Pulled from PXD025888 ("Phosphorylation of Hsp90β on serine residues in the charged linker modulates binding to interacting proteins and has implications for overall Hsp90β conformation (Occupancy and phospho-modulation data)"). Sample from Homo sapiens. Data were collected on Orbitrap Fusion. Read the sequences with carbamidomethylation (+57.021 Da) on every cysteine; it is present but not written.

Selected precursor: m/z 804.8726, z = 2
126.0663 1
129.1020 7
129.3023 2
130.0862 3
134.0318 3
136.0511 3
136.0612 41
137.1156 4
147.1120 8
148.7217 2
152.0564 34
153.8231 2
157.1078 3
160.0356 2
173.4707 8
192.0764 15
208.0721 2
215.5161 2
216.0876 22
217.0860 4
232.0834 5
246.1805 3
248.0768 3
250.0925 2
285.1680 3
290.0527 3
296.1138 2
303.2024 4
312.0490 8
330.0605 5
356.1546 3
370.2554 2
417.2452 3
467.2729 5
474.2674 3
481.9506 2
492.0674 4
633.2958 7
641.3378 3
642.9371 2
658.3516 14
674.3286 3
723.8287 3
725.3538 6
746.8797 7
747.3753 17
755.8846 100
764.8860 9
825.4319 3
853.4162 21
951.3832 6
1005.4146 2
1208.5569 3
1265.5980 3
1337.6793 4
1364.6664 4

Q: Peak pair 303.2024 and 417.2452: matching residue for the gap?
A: A residue mass of 114.0429, that of asparagine (N), matches the observed gap of 114.0428.

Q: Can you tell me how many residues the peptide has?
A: Number of residues: 14.

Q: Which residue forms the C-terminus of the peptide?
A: That is lysine (K).

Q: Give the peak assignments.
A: 147.1120 y1; 246.1805 y2; 303.2024 y3; 417.2452 y4; 474.2674 y5; 658.3516 y7; 285.1680 b2; 951.3832 b7; 129.1020 y1-H2O; 130.0862 y1-NH3; 467.2729 b4-H3PO4; 725.3538 b6-H3PO4; 853.4162 b7-H3PO4; 1208.5569 b11-H3PO4; 1265.5980 b12-H3PO4; 633.2958 b12-H3PO4 2+; 1364.6664 b13-H3PO4; 370.2554 a3; 755.8846 parent-H3PO4 2+; 356.1546 internal PSGN

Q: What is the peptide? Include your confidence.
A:
* RQLS(+79.97)EEQPSGNGVK	99%

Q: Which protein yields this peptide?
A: mRNA (2'-O-methyladenosine-N(6)-)-methyltransferase (PCIF1, Q9H4Z3), residues 113 to 126.